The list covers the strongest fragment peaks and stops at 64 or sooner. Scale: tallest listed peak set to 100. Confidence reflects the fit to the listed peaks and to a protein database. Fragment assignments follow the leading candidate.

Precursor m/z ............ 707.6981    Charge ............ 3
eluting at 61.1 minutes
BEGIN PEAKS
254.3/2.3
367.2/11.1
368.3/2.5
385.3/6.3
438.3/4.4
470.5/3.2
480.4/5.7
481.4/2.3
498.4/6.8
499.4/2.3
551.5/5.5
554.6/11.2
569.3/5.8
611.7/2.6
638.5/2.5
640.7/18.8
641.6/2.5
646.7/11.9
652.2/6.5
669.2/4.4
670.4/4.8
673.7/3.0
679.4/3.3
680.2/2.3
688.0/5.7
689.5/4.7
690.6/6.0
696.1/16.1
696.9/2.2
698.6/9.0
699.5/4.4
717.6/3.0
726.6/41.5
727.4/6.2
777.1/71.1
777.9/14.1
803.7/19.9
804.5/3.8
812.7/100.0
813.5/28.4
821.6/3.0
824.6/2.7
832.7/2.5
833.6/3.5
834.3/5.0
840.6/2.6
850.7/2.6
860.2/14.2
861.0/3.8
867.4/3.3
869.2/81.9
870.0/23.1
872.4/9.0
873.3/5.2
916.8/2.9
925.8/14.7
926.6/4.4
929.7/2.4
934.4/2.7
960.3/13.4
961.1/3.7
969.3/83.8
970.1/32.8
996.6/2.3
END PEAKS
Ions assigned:
  554.6 y9^2
  726.6 y13^2
  777.1 y14^2
  812.7 y15^2
  869.2 y16^2
  925.8 y17^2
  969.3 y18^2
  646.7 y18^3
  385.3 b4
  498.4 b5
  569.3 b6
  670.4 b7
  803.7 y15-18^2
  860.2 y16-18^2
  367.2 b4-18
  640.7 y11^2 or y18-18^3
  960.3 y18-18^2 or y18-17^2
  368.3 b4-18 isotope
  499.4 b5 isotope
Candidate peptides:
* AISILATN[Deamidated]GGDIRDYEGINK	40%
* AISILATNGGDIRDYEGIN[Deamidated]K	35%
These differ only in where the modification sits.

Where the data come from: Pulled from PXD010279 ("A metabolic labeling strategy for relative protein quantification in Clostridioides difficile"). The origin of the sample is Clostridioides difficile 630. The sample: strain: 630Δerm; material: cells; extract: cytosolic protein fraction; medium: brain heart infusion (BHI) complex medium; time: late exponential phase; internal standard: 15N-labelled cells grown on 15N-CDCM. Proteins were proteolysed with trypsin. Note that the data were acquired on LTQ Orbitrap Velos with CID fragmentation. Fragments were measured at unit resolution, so match them within 0.5 m/z.